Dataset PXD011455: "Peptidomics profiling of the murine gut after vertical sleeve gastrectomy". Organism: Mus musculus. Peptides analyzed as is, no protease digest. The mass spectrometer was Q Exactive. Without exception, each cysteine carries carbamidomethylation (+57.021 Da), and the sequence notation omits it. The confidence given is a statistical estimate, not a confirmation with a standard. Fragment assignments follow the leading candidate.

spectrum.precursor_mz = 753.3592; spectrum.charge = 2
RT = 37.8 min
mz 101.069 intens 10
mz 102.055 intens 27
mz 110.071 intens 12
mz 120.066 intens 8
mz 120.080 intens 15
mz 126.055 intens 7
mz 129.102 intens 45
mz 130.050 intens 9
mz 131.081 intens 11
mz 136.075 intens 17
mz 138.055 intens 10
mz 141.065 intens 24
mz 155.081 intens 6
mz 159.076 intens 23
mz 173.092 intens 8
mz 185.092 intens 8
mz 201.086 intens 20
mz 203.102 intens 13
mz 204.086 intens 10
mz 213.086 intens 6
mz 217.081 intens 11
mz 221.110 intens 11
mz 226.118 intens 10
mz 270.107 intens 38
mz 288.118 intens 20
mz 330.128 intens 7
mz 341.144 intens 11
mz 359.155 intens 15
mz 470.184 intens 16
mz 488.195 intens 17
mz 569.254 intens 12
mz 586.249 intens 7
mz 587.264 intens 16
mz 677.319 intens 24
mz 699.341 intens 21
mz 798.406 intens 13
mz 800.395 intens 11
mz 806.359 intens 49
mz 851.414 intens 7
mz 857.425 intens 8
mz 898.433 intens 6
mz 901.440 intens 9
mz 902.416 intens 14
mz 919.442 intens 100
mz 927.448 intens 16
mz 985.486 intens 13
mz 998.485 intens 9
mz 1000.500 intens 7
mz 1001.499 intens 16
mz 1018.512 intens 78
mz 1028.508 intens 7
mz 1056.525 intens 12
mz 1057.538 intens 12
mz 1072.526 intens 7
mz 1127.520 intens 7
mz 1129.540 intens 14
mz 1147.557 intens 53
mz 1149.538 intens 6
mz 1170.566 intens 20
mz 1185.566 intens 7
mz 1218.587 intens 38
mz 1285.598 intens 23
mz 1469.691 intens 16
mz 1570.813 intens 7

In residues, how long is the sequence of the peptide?
Length: 14 residues.

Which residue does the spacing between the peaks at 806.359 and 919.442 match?
Peak-to-peak difference 113.083; matches leucine or isoleucine (L/I), residue mass 113.084.

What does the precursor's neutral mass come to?
1504.704 Da = 2 × (m/z − 1.00728).

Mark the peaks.
120.066	y_1
221.110	y_2
677.319	y_6
806.359	y_7
919.442	y_8
1018.512	y_9
1147.557	y_10
1218.587	y_11
159.076	b_2
288.118	b_3
359.155	b_4
488.195	b_5
587.264	b_6
985.486	b_9
1056.525	b_10
1170.566	b_11
1285.598	b_12
102.055	y_1-H2O
203.102	y_2-H2O
901.440	y_8-H2O
902.416	y_8-NH3
1000.500	y_9-H2O
1129.540	y_10-H2O
141.065	b_2-H2O
270.107	b_3-H2O
341.144	b_4-H2O
470.184	b_5-H2O
569.254	b_6-H2O
131.081	a_2
173.092	EA-CO internal
201.086	EA internal
217.081	DT internal
330.128	EAE internal

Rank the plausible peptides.
1. GTEAEVLERANDTT: confident

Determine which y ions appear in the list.
y1, y2, y6, y7, y8, y9, y10 and y11.